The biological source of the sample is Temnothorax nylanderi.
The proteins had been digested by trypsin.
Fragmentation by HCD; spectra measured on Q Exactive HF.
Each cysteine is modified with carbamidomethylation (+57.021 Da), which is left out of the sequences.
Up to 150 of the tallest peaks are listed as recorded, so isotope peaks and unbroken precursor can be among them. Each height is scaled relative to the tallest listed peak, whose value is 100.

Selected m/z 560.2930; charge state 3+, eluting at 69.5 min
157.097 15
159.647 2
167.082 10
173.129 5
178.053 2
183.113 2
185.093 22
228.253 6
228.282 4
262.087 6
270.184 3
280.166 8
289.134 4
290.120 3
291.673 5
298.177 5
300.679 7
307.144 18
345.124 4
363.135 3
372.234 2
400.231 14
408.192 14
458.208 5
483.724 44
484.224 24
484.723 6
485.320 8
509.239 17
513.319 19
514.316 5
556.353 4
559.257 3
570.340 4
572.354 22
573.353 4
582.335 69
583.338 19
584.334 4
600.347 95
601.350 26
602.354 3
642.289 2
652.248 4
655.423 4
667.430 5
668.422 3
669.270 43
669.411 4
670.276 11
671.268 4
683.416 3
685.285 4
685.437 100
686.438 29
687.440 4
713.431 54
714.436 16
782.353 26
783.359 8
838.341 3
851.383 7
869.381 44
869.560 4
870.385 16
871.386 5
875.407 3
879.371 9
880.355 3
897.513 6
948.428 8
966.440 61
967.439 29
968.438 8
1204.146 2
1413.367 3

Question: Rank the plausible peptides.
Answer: RVSGISIPSICTTCK
Posterior probability: 99%

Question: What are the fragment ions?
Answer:
int. PS-CO: 157.097
int. PS-H2O: 167.082
int. PS: 185.093
int. CT: 262.087
int. SIP-H2O: 280.166
y2-H2O: 289.134
y2-NH3: 290.120
b6-H2O 2+: 291.673
int. SIP: 298.177
b6 2+: 300.679
y2: 307.144
int. CTT-H2O: 345.124
int. CTT: 363.135
a4: 372.234
b4: 400.231
y3: 408.192
int. PSIC: 458.208
y8 2+: 483.724
y8 2+ 13C: 484.224
y8 2+ 13C2: 484.723
a5: 485.320
y4: 509.239
b5: 513.319
int. PSICT: 559.257
a6: 572.354
a6 13C: 573.353
b6-H2O: 582.335
b6-H2O 13C: 583.338
b6: 600.347
b6 13C: 601.350
b6 13C2: 602.354
y5-NH3: 652.248
y5: 669.270
y5 13C: 670.276
a7: 685.437
a7 13C: 686.438
a7 13C2: 687.440
b7: 713.431
b7 13C: 714.436
y6: 782.353
y6 13C: 783.359
y7-H2O: 851.383
y7: 869.381
y7 13C: 870.385
y7 13C2: 871.386
b9: 897.513
y8-H2O: 948.428
y8: 966.440
y8 13C: 967.439
y8 13C2: 968.438

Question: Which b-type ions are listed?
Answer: b4, b5, b6, b7 and b9.

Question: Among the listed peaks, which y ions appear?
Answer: y2, y3, y4, y5, y6, y7 and y8.

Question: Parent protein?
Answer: Apolipophorins (LOC112453878, A0A6J1PMU0, Temnothorax curvispinosus), residues 3042 to 3056 (shared; other genes: 1).